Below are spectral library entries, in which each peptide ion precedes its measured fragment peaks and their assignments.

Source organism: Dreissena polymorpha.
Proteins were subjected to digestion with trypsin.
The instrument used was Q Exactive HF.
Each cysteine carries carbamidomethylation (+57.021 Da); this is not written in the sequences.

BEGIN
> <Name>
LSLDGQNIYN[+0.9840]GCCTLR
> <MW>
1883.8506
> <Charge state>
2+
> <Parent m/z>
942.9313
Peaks
> (130.086, 4)
> (136.076, 10) "immonium Y"
> (147.113, 11)
> (155.118, 3)
> (159.092, 13)
> (171.113, 3)
> (173.128, 11) "a2"
> (175.119, 19) "y1"
> (183.113, 5) "b2-H2O"
> (186.087, 4) "internal GQ"
> (198.087, 3)
> (200.139, 9) "internal NI-CO"
> (201.123, 21) "b2"
> (212.103, 4)
> (213.438, 15)
> (228.134, 4) "internal NI"
> (261.156, 5)
> (283.101, 5)
> (285.155, 3)
> (288.202, 4) "y2"
> (296.196, 4) "b3-H2O"
> (300.129, 3) "internal GQN"
> (301.114, 9) "internal DGQ"
> (311.169, 4)
> (316.152, 5) "internal SLD"
> (333.192, 14)
> (355.159, 3)
> (386.594, 3)
> (389.248, 3) "y3"
> (408.224, 4)
> (466.188, 3)
> (480.262, 3)
> (483.219, 10)
> (501.237, 3)
> (510.229, 3)
> (511.214, 5)
> (549.277, 3) "y4"
> (551.294, 4)
> (579.279, 3)
> (596.307, 4) "b6-H2O"
> (618.312, 3)
> (657.357, 10)
> (675.314, 4)
> (709.310, 4) "y5"
> (710.342, 5) "b7-H2O"
> (711.336, 4) "b7-NH3"
> (728.357, 9) "b7"
> (751.370, 9)
> (766.333, 67) "y6"
> (881.362, 55) "y7"
> (1044.424, 100) "y8"
> (1150.646, 9)
> (1157.498, 26) "y9"
> (1159.491, 4)
> (1230.625, 4)
> (1254.537, 5) "y10-NH3"
> (1271.539, 29) "y10"
> (1456.628, 11) "y12"
> (1540.777, 4)
> (1571.665, 4) "y13"
END
Estimated confidence: 0.99